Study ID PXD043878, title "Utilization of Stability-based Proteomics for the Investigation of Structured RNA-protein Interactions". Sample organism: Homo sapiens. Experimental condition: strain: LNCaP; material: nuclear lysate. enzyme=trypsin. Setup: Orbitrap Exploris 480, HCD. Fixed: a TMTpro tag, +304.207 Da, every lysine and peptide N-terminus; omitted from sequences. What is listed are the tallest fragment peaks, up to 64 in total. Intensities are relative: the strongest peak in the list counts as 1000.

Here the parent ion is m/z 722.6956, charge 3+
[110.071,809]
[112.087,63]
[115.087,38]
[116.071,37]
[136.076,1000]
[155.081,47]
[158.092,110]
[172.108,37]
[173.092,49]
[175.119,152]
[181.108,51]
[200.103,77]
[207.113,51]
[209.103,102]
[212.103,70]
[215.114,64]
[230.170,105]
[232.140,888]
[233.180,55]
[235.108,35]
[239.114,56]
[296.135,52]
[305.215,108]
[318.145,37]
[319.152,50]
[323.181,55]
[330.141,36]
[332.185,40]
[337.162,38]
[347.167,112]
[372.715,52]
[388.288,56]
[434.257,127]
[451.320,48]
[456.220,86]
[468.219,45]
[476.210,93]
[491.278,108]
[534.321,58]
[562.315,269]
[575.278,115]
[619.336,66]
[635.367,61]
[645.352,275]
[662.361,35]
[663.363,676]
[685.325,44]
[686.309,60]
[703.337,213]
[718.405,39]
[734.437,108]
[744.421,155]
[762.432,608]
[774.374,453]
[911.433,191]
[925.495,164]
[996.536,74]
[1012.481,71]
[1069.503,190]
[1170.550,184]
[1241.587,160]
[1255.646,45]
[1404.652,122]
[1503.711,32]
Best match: EGATVYATGTHAQVEDGR [almost certain]
Theoretical neutral mass: 2165.0674 Da; Error: -1.1 ppm; Bond coverage: 17 of 17; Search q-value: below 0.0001; Precursor neutral mass: 2165.065 Da
Peak annotations: 110.071 = immonium H; 112.087 = immonium R-NH3; 136.076 = immonium Y; 155.081 = internal-AT-H2O; 158.092 = y1-NH3; 172.108 = internal-AQ-CO; 173.092 = internal-AT; 175.119 = y1; 181.108 = internal-HA-CO; 200.103 = internal-AQ; 207.113 = internal-YA-CO; 209.103 = internal-HA; 215.114 = y2-NH3; 232.140 = y2; 235.108 = internal-YA; 239.114 = internal-TH; 296.135 = internal-GTH; 305.215 = tag ion; 330.141 = y3-NH3; 337.162 = internal-HAQ; 347.167 = y3; 434.257 = b1; 456.220 = y8^2; 476.210 = y4; 491.278 = b2; 534.321 = a3; 562.315 = b3; 575.278 = y5; 635.367 = a4; 645.352 = b4-H2O; 663.363 = b4; 685.325 = y6-H2O; 686.309 = y6-NH3; 703.337 = y6; 734.437 = a5; 744.421 = b5-H2O; 762.432 = b5; 774.374 = y7; 911.433 = y8; 925.495 = b6; 996.536 = b7; 1012.481 = y9; 1069.503 = y10; 1170.550 = y11; 1241.587 = y12; 1255.646 = b10; 1404.652 = y13; 1503.711 = y14